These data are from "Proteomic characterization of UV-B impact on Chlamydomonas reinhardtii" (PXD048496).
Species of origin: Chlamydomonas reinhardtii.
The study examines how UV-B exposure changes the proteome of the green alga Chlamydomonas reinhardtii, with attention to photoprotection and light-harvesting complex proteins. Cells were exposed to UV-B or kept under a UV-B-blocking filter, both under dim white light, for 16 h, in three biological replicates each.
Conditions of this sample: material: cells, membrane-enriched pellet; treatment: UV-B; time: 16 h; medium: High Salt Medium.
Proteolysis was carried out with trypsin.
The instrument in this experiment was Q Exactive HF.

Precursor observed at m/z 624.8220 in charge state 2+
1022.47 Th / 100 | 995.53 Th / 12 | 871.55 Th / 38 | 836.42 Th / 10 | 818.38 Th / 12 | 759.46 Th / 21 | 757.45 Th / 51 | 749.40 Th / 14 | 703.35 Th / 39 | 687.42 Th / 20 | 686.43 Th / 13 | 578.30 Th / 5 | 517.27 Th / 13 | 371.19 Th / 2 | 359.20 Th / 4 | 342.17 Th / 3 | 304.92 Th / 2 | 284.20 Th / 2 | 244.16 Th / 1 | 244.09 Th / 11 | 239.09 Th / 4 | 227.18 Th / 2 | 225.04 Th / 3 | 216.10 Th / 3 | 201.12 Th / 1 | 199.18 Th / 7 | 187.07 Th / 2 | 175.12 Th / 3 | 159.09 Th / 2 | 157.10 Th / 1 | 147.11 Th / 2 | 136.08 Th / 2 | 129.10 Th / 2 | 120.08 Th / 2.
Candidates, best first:
- LLGFDWGTPSR | secure, 99%
Mods: none
Precursor error: -0.3 ppm
Cleavages seen: 7 of 10
Species: Chlamydomonas reinhardtii
Residues whose order the peaks leave open: G7-T8, P9-S10
Peak annotations:
- 120.08: imm(F)
- 159.09: imm(W)
- 175.12: y(1)
- 199.18: a(2)
- 227.18: b(2)
- 284.20: b(3)
- 342.17: y(3)-NH3
- 359.20: y(3)
- 517.27: y(5)
- 703.35: y(6)
- 818.38: y(7)
- 1022.47: y(9)